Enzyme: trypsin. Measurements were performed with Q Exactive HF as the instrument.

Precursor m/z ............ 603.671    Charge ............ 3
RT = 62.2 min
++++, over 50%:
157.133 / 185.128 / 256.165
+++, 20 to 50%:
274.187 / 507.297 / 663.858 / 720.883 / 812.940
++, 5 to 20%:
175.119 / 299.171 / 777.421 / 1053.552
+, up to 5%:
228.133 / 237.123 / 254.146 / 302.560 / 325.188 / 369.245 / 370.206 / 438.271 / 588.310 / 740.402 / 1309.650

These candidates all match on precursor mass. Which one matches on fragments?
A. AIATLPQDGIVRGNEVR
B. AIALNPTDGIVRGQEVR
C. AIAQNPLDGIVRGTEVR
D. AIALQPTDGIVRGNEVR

AIALNPTDGIVRGQEVR (B). Per candidate, the matched b and y ions number 6 for A, 11 for B, 6 for C and 8 for D.

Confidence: confident
Assigned peaks: 157.133 a2, 175.119 y1, 185.128 b2, 228.133 internal LN, 256.165 b3, 274.187 y2, 299.171 internal ALN, 325.188 internal LNP, 369.245 b4, 507.297 y9^2+, 588.310 y5, 663.858 y12^2+, 720.883 y13^2+, 777.421 y14^2+, 812.940 y15^2+